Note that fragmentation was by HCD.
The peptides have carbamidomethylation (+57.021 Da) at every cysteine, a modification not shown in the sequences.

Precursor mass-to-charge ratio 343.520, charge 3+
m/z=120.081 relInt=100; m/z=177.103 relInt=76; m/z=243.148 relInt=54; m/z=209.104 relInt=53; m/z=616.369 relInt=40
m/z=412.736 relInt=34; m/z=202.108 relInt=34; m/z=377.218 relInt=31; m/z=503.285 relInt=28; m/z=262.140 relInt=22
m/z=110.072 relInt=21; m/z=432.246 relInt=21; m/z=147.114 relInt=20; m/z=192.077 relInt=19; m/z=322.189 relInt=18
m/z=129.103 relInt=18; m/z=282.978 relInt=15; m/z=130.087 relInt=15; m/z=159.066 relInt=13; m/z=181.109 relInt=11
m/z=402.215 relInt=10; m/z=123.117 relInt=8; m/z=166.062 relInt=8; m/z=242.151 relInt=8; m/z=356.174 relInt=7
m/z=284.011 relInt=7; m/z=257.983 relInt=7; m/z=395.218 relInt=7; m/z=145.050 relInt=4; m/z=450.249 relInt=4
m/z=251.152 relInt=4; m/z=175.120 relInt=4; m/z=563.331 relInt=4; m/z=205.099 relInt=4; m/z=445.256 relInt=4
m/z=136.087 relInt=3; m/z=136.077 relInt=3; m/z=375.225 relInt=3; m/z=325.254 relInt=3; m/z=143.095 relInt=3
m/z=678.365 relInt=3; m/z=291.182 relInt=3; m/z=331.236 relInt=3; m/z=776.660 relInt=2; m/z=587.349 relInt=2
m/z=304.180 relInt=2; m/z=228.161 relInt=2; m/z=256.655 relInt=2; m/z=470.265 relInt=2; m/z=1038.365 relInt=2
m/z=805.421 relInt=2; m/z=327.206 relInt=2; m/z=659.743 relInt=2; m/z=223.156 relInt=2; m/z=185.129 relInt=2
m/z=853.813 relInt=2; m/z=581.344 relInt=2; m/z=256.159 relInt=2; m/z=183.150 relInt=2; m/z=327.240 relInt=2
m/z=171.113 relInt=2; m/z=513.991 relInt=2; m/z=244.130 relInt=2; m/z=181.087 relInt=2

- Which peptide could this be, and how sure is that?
  GFAHLAGLDK
Est. probability: 90%

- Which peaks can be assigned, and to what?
  147.114 y1+, 262.140 y2+, 375.225 y3+, 432.246 y4+, 503.285 y5+, 616.369 y6+, 377.218 y7++, 412.736 y8++, 205.099 b2+, 129.103 y1-H2O+, 130.087 y1-NH3+, 244.130 y2-H2O+, 177.103 a2+, 171.113 int(GL), 181.109 int(AH-CO), 185.129 int(LA), 209.104 int(AH), 223.156 int(HL-CO), 242.151 int(LAG), 251.152 int(HL), 322.189 int(AHL), 356.174 int(FAH), 110.072 imm. H, 120.081 imm. F

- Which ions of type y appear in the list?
  y1, y2, y3, y4, y5, y6, y7 and y8.

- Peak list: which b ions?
  b2.

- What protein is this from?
  NADH dehydrogenase [ubiquinone] iron-sulfur protein 2, mitochondrial (NDUFS2, O75306), residues 428 to 437.

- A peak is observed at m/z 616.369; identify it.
  The peak at m/z 616.369 is the ion y6+, which here means the last 6 residues (LAGLDK), charge 1+.